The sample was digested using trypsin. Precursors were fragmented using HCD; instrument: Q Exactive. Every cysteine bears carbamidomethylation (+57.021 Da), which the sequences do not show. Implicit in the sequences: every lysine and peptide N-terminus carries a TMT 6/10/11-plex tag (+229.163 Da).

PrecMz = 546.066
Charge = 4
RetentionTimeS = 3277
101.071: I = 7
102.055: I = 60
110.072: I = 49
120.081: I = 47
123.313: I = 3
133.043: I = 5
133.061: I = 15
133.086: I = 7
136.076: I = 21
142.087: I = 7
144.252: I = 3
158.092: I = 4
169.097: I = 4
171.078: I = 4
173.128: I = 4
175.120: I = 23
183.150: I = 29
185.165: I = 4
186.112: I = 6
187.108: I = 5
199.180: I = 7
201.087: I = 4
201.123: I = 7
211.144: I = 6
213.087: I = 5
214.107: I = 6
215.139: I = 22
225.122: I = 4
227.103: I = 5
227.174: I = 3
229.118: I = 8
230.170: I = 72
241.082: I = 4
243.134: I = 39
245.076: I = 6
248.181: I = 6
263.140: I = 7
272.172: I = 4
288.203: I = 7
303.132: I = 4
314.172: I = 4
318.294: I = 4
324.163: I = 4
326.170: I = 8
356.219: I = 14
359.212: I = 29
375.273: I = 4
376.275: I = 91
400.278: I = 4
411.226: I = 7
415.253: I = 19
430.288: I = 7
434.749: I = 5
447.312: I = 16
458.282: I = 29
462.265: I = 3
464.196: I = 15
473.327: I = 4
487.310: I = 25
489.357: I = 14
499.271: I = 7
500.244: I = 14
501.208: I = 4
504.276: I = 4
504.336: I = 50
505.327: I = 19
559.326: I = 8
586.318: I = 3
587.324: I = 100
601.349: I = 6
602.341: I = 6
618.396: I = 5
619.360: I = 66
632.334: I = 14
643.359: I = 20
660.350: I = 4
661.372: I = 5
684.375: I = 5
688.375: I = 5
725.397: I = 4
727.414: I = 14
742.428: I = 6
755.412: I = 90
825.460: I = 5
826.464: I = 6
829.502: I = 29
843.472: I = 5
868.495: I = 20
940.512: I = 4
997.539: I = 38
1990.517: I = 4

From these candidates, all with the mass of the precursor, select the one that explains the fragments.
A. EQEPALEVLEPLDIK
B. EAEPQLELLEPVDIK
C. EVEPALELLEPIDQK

C. Tally of matched b and y ions: 3 for A, 3 for B and 12 for C.

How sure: 99%
Fragment annotation: {"imm. Q": 101.071, "imm. E": 102.055, "int. PA": 169.097, "int. PI-CO": 183.150, "int. LL-CO": 199.180, "int. VE-CO": 201.123, "int. PI": 211.144, "int. LE-CO": 215.139, "int. LE-H2O": 225.122, "int. EP": 227.103, "int. LL": 227.174, "int. VE": 229.118, "whole tag": 230.170, "int. LE": 243.134, "int. ALE": 314.172, "int. VEP": 326.170, "int. LEL": 356.219, "b(1)": 359.212, "y(1)": 376.275, "int. EPAL": 411.226, "y(5)^2": 415.253, "a(2)": 430.288, "b(2)": 458.282, "y(2)-NH3": 487.310, "y(2)": 504.336, "a(3)": 559.326, "b(3)": 587.324, "y(3)-H2O": 601.349, "y(3)-NH3": 602.341, "y(3)": 619.360, "b(4)": 684.375, "a(5)": 727.414, "b(5)": 755.412, "y(5)": 829.502, "b(6)": 868.495, "b(7)": 997.539}